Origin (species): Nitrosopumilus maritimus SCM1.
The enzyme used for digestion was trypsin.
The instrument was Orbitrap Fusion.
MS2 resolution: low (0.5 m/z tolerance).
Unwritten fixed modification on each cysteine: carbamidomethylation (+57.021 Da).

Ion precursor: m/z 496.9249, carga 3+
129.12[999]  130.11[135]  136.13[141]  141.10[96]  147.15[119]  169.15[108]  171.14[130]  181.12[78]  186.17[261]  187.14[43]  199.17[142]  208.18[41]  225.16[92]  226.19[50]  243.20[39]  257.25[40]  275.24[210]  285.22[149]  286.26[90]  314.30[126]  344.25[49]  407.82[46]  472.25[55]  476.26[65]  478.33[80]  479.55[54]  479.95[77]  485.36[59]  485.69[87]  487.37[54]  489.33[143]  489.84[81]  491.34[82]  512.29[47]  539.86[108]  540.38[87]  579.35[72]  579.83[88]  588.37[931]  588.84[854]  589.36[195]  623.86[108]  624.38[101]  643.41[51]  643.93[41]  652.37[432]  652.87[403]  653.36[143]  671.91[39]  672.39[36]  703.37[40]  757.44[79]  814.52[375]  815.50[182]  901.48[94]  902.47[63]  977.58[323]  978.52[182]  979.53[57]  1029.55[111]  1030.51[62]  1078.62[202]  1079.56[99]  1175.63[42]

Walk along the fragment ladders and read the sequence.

Precursor neutral mass is 1487.753 Da (m/z 496.9249, charge state 3+).

y ladder (C-terminus first), start = water + proton (19.018):
y1 147.15: +128.13 = K/Q
y ion 275.24: +128.09 = maybe K/Q, or A + G; order not shown
y ion 487.37: +212.13 = maybe D + P, or L/I + V; order not shown
y ion 643.41: +156.04 = R
y ion 757.44: +114.03 = a mass that would fit N, or G + G
y ion 814.52: +57.08 = G
y ion 977.58: +163.06 = Y
y ion 1078.62: +101.04 = T
y ion 1175.63: +97.01 = P
Delta mass, final y ion to intact peptide (MH+): 313.13 = an unresolved gap

b ions read from the N-terminal end; the starting point is a proton (1.007):
b2 186.17: +185.16 = maybe A + N, or G + K/Q; order not shown
b3 243.20: +57.03 = G
b4 314.30: +71.10 = A
b6 512.29: +197.99 = maybe P + T, or V + V; order not shown

These steps get as far as [185.16]GAPTYG[114.03]R[212.13][128.09](K/Q), leaving the gaps open.

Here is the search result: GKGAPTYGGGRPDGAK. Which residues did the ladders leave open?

185.16: GK, 185.116 by calculation
114.03: GG, 114.043 by calculation
212.13: PD, 212.080 by calculation
128.09: GA, 128.059 by calculation
Whole peptide: calculated 1487.748 Da, measured 1487.753.

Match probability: 0.99
Identified fragments:
m/z 129.12: y1-H2O
m/z 588.37: y12 2+
m/z 652.37: y14 2+
m/z 814.52: y9
m/z 977.58: y10
m/z 186.17: b2
m/z 275.24: y3
m/z 1078.62: y11
m/z 815.50: y9 13C
m/z 978.52: y10 13C
m/z 489.33: y10 2+
m/z 136.13: imm Y
m/z 314.30: b4
m/z 147.15: y1
m/z 169.15: b2-NH3
m/z 539.86: y11 2+
m/z 623.86: y13 2+
m/z 1079.56: y11 13C
m/z 225.16: b3-H2O
m/z 491.34: precursor-H2O 3+
m/z 478.33: y15 3+
m/z 757.44: y8
m/z 579.35: y12-H2O 2+
m/z 487.37: y5
m/z 643.41: y6
m/z 512.29: b6
m/z 407.82: y9 2+
m/z 1175.63: y12
m/z 671.91: b15 2+
m/z 243.20: b3